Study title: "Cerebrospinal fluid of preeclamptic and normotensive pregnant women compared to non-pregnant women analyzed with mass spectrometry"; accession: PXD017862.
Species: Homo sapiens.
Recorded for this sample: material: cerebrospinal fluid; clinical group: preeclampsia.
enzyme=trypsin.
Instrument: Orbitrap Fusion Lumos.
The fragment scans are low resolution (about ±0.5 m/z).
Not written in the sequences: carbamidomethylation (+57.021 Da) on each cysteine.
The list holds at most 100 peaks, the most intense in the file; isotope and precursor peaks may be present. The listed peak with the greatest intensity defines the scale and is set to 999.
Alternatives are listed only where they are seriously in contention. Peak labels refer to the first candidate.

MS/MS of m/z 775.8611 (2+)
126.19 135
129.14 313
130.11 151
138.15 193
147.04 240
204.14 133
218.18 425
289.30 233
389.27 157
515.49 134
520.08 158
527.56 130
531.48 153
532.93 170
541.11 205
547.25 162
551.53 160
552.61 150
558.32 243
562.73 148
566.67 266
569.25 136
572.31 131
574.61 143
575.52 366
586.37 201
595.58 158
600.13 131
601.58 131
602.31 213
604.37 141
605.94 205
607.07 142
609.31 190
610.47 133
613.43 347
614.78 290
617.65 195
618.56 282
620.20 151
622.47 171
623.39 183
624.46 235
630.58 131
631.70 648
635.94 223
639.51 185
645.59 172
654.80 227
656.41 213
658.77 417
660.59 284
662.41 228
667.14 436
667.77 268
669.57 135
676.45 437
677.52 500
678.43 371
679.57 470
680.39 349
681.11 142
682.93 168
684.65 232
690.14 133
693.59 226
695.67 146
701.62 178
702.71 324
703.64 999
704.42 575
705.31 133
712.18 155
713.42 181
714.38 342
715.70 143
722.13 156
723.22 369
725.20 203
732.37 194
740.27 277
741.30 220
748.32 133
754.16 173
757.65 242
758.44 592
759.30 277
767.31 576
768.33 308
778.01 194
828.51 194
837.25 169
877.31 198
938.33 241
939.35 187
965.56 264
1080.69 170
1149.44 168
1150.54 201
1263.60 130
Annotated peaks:
* 147.04 = y1
* 218.18 = y2
* 289.30 = y3
* 613.43 = y6
* 714.38 = y7
* 828.51 = y8
* 965.56 = y9
* 703.64 = y13²⁺
* 723.22 = b7
* 837.25 = b8
* 938.33 = b9
* 1149.44 = b11
* 575.52 = b11²⁺
* 631.70 = b12²⁺
* 702.71 = b14²⁺
* 129.14 = y1-H2O
* 586.37 = b6 or y11-H2O²⁺
Putative IDs:
#1 GSCGSHHNTPNLAAK, probability 99%
Modifications: only the fixed ones
Theoretical neutral mass: 1549.7056 Da
Precursor error: +1.3 ppm
Protein: Disintegrin and metalloproteinase domain-containing protein 12 (ADAM12, O43184)
Protein positions: 177-191
Observed mass: 1549.708 Da